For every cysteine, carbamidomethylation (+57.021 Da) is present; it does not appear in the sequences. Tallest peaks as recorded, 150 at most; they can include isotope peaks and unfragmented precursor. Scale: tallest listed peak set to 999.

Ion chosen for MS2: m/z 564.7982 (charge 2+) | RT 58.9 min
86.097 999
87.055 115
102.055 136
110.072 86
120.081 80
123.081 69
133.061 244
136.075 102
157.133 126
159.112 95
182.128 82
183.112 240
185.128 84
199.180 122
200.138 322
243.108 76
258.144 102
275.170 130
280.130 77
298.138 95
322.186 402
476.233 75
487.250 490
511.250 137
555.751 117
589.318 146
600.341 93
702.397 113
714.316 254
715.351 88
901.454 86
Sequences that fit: {"QVSVDLPDQK": 0.99}
Modified residues: none
Monoisotopic mass: 1127.5823 Da
Share of listed intensity explained: 47%
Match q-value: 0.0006
Source protein: AAA+ ATPase domain-containing protein (CHLRE_17g720050v5, A8J6C7)
Neutral mass: 1127.582 Da
Residues whose order the peaks leave open: Q1-V2, S3-V4, P7-D8, Q9-K10
Interpreted peaks: 86.097 (Imm-L/I) | 200.138 (a2) | 258.144 (y2-NH3) | 275.170 (y2) | 298.138 (b3-NH3) | 487.250 (y4) | 511.250 (b5-H2O) | 600.341 (y5) | 715.351 (y6) | 901.454 (y8)

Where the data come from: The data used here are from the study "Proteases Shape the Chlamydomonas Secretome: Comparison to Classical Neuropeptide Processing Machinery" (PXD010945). Taxon: Chlamydomonas reinhardtii. Sample details: material: soluble secretome of mating gametes; extract: SDS-PAGE gel slice, tryptic digest. The protease used was trypsin. Instrument used: Orbitrap Fusion.